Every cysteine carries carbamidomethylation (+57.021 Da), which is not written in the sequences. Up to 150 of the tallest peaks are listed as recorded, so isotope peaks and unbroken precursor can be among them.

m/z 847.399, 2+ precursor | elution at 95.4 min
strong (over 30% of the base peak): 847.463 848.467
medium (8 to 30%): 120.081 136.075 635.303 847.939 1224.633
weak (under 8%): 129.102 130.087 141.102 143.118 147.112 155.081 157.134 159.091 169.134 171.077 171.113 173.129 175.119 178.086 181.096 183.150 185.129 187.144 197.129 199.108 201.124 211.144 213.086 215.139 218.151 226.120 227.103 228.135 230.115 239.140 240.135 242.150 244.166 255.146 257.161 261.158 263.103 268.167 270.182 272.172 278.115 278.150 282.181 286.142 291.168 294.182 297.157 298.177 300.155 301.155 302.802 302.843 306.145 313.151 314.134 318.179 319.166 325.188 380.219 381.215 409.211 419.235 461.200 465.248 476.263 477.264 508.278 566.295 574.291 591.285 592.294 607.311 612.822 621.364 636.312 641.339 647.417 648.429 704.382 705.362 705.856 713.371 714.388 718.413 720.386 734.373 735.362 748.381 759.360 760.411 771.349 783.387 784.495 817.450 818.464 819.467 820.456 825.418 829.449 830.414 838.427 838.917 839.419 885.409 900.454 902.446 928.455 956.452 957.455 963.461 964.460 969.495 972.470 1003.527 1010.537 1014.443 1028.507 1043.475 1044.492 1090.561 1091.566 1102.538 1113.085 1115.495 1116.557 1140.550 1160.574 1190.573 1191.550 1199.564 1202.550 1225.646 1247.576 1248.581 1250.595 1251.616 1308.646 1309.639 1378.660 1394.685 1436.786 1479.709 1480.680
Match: IADFGFSNEFTFGNK
Assignment confidence: 99%
Modifications: none
Chemical formula: C79H108N18O24
Theoretical neutral mass: 1692.7784 Da
Intensity explained: 11%
Backbone bonds with an ion: 11 of 14
From protein: Serine/threonine-protein kinase MARK2 (Mark2, Q05512)
Location: 191-205
Protein's organism: Mus musculus
Marked peaks:
120.081 F immonium
129.102 y1-H2O
130.087 y1-NH3
147.112 y1
157.134 a2
185.129 b2
261.158 y2
300.155 b3
301.155 b3 iso1
318.179 y3
465.248 y4
566.295 y5
713.371 y6
956.452 y8
957.455 y8 iso1
1043.475 y9
1247.576 y11
1248.581 y11 iso1

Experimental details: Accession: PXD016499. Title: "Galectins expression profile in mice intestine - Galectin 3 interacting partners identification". Derived from Mus musculus. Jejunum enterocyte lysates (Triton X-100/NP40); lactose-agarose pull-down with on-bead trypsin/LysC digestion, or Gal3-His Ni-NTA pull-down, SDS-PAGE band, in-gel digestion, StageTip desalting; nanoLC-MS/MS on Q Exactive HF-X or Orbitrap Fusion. Peptides were produced with trypsin as the protease. Spectra were acquired by HCD fragmentation.